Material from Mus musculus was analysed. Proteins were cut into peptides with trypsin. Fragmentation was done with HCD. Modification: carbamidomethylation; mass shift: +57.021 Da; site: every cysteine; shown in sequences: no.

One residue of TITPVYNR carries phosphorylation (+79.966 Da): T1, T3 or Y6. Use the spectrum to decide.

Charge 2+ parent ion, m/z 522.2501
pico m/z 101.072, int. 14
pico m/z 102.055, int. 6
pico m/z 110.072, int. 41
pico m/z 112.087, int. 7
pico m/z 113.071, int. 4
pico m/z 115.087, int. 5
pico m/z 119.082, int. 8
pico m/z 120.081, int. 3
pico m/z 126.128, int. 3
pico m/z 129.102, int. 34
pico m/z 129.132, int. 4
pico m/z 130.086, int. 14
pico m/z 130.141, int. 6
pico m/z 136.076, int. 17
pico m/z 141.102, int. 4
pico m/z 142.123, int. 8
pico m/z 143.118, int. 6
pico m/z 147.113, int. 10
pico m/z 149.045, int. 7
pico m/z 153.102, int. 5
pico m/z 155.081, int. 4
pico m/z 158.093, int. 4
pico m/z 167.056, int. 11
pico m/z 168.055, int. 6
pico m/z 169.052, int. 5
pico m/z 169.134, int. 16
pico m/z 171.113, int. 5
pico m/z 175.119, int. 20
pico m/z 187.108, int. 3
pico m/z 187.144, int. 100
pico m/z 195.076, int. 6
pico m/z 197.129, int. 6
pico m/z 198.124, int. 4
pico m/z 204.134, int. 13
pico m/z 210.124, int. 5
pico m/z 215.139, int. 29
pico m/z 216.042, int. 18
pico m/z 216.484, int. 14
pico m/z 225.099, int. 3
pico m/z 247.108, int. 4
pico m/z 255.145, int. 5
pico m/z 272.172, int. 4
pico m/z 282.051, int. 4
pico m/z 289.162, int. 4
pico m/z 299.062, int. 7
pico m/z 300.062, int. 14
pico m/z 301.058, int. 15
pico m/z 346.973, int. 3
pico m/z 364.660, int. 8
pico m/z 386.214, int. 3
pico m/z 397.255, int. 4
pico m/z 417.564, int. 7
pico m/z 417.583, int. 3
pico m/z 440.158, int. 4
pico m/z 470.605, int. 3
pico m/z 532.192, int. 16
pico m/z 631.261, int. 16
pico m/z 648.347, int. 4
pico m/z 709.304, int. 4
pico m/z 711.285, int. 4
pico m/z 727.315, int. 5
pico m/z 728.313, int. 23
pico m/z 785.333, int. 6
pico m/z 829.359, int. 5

The site is Y6, and the peptide is written TITPVY(ph)NR. What is seen for y3+ at 532.192, y4+ at 631.261 and y5+ at 728.313 fits Y6 and does not fit T3. The fragment evidence, b2+ at 215.139, y3+ at 532.192 and y5+ at 728.313, agrees with Y6 but not with T1.

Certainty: high
Peak identities: imm. R-NH3 at 112.09 | imm. Y at 136.08 | y1-NH3+ at 158.09 | y1+ at 175.12 | a2+ at 187.14 | b2-H2O+ at 197.13 | b2+ at 215.14 | imm. Y(ph) at 216.04 | y2+ at 289.16 | y5++ at 364.66 | int. PVY(ph) at 440.16 | y3+ at 532.19 | y4+ at 631.26 | y5-NH3+ at 711.29 | y5+ at 728.31 | y6+ at 829.36